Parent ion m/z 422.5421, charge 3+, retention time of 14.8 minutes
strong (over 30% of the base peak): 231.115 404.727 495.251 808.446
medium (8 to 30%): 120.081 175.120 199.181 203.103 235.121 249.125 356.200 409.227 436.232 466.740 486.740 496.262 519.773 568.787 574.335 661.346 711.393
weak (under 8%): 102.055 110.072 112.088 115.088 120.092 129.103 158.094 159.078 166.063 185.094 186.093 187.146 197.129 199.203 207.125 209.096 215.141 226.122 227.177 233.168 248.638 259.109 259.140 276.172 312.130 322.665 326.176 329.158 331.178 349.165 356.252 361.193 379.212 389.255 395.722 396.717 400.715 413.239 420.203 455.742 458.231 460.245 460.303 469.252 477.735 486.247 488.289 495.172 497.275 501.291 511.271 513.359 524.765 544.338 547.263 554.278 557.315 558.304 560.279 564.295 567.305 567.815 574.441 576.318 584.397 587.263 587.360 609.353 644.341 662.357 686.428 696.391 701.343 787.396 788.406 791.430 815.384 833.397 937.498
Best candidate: EFGDRPQGGFR
Assignment confidence: confident
Modified residues: none
Mass error: +7.6 ppm
Intensity explained: 39%
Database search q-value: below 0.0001
Stretches of unproven order: G9-F10
Annotated peaks:
175.120	y1
379.212	y3
436.232	y4
564.295	y5
661.346	y6
331.178	y6++
409.227	y7++
466.740	y8++
495.251	y9++
568.787	y10++
158.094	y1-NH3
547.263	y5-NH3
322.665	y6-NH3++
400.715	y7-NH3++
458.231	y8-NH3++
486.247	y9-H2O++
486.740	y9-NH3++
560.279	y10-NH3++
259.109	b2-H2O
587.263	b5-H2O
102.055	a1
249.125	a2
329.158	int(GDR)
112.088	immonium R-NH3
120.081	immonium F
Looks chimeric with: ILTEPHNALTR [z=3] - b2 227.177, y3 389.255, y5 574.335, y6 711.393, y7 808.446

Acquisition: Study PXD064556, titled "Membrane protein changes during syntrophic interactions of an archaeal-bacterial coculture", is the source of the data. Species in the dataset: Nitratidesulfovibrio vulgaris str. Hildenborough and Methanococcus maripaludis S2. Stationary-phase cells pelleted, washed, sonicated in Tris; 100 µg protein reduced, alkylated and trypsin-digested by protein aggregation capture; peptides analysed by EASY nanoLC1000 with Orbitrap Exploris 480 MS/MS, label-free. Sample conditions: material: whole cells; medium: CCMA medium, anaerobic, 37 °C; time: stationary phase. Proteolytic enzyme: trypsin. Fragmentation by HCD; spectra measured on Orbitrap Exploris 480.